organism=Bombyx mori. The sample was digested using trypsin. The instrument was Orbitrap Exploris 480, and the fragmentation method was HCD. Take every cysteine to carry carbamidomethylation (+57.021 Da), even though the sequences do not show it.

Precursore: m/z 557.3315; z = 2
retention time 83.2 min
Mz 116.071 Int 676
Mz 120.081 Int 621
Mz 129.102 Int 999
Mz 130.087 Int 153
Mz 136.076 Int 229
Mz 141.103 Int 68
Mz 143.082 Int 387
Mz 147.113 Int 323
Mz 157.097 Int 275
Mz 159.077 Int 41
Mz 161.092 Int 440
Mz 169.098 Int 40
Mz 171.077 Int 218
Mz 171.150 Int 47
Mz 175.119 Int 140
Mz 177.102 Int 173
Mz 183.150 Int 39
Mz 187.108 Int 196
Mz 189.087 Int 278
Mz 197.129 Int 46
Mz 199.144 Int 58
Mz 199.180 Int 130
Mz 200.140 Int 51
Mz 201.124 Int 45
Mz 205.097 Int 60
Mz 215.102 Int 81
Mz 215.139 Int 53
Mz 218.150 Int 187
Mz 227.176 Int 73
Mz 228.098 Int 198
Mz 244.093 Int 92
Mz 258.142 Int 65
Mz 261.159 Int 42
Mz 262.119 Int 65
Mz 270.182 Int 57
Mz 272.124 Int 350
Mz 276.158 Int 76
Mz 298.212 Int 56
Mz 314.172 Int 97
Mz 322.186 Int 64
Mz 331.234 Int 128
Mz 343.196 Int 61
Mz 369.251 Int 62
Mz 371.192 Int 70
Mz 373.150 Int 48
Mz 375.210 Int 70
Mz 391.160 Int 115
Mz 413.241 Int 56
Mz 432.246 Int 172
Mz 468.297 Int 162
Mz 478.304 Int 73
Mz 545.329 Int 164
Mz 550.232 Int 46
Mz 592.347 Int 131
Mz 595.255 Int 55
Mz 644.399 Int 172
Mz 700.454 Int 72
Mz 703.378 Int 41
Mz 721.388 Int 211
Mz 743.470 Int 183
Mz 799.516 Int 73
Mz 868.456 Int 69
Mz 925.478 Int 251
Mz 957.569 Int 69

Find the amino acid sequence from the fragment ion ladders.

Precursor record: m/z 557.3315 | charge 2+ | neutral mass 1112.648 Da.

y ladder, read from the C-terminal end, beginning with water plus a proton (19.018):
y1 147.113: +128.095 = K
y2 276.158: +129.045 = E
y 432.246: +156.088 = a gap consistent with R, or G + V
y 545.329: +113.083 = L/I
y 644.399: +99.070 = V
y 743.470: +99.071 = V
y 957.569: +214.099 = a gap consistent with D + V
Gap from the last y ion to MH+: 156.09 = a gap consistent with R, or G + V

From the N-terminus, the b series, with one proton (1.007) as its origin:
b 157.097: +156.090 = a gap consistent with R, or G + V
b 272.124: +115.027 = D
b 371.192: +99.068 = V

These steps get as far as <gap 156.090>DVVVL<gap 156.088>EK, leaving the gaps open. Any L could be I.

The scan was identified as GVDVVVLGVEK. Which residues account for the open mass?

GV accounts for the 156.090 gap (calc. 156.090).
GV accounts for the 156.088 gap (calc. 156.090).
Peptide mass: 1112.644 Da (calculated).

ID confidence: very high, 99%
Peak labels: 147.113 is y1 | 276.158 is y2 | 432.246 is y4 | 545.329 is y5 | 644.399 is y6 | 743.470 is y7 | 957.569 is y9 | 157.097 is b2 | 272.124 is b3 | 371.192 is b4 | 130.087 is y1-NH3 | 258.142 is y2-H2O | 129.102 is a2 | 343.196 is a4 | 270.182 is int(VLG) | 298.212 is int(VVV) | 314.172 is int(VDV) | 369.251 is int(VVLG) | 413.241 is int(VDVV)
Another precursor seems to contribute: STGFENFLAK (2+), giving 189.087 is b2 | 218.150 is y2 | 331.234 is y3 | 478.304 is y4 | 592.347 is y5 | 721.388 is y6 | 868.456 is y7 | 925.478 is y8